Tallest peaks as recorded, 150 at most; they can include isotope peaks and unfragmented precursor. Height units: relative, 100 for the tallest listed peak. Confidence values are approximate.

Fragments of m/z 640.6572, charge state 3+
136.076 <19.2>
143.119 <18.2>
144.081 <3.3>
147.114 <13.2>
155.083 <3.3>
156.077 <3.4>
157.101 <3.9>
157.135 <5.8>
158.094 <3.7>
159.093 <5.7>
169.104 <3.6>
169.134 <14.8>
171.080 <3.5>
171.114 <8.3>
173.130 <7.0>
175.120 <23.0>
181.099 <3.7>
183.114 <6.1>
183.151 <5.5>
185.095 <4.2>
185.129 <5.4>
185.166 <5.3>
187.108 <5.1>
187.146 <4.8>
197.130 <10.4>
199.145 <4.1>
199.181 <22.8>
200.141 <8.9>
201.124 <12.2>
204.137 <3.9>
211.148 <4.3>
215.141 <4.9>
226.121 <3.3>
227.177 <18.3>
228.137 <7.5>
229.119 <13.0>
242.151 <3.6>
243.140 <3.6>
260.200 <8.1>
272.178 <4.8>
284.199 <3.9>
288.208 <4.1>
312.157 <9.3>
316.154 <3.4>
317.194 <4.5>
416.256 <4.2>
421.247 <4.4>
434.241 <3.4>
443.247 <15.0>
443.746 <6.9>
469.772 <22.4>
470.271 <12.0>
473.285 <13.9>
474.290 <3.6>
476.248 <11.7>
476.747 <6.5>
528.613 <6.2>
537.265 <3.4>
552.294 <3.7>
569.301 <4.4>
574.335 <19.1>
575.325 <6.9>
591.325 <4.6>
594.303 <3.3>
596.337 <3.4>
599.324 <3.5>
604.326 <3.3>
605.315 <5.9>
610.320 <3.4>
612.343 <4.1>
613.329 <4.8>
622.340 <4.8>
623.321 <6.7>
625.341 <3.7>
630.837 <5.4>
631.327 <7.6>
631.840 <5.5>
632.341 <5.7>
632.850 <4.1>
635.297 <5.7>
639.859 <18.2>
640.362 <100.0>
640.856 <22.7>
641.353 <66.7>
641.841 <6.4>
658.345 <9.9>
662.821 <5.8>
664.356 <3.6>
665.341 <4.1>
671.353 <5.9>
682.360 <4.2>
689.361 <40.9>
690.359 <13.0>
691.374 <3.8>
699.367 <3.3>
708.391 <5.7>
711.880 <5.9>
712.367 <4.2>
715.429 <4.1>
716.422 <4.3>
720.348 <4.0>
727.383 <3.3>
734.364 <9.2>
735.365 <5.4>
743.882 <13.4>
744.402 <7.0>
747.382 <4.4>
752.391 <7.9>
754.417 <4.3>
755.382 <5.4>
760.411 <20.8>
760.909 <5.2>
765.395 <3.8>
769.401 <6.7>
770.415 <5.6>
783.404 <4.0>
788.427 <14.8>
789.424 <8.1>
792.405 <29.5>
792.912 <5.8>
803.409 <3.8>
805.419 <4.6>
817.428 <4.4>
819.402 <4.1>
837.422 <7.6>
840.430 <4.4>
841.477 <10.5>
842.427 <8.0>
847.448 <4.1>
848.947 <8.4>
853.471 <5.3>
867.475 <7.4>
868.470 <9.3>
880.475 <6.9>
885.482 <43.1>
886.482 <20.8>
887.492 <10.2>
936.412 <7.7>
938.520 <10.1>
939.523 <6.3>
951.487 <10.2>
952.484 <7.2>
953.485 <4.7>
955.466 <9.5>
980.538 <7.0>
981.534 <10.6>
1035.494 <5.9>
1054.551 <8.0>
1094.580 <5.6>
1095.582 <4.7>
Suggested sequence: GLLSDSM[Oxidation]TDVPVDTGVAAR 99%
Theoretical neutral mass: 1918.9306 Da | Mass error: +10.0 ppm | Intensity explained: 26% | Cleavages seen: 11 of 18 | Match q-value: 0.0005 | Protein: Tumor protein D54 (TPD52L2, O43399) | Precursor neutral mass: 1918.950 Da
Assignments:
  175.120 y1
  317.194 y3
  416.256 y4
  473.285 y5
  574.335 y6
  689.361 y7
  788.427 y8
  885.482 y9
  443.247 y9++
  171.114 b2
  284.199 b3
  936.412 b9
  158.094 y1-NH3
  671.353 y7-H2O
  770.415 y8-H2O
  867.475 y9-H2O
  868.470 y9-NH3
  434.241 y9-H2O++
  665.341 y13-H2O++
  143.119 a2
  228.137 internal GVA
  242.151 internal VAA
  312.157 internal DVP
  316.154 internal LSD
  443.746 y9++ isotope
  474.290 y5 isotope
  690.359 y7 isotope
  789.424 y8 isotope
  886.482 y9 isotope
  887.492 y9 2nd isotope

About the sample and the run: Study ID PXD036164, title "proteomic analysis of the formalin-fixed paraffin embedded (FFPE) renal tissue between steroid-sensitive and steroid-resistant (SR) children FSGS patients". The biological material was derived from Homo sapiens. Experimental condition: material: kidney biopsy, formalin-fixed paraffin-embedded; clinical group: focal segmental glomerulosclerosis (children). Protease for the digest: trypsin. Spectra from Q Exactive HF, fragmentation method HCD.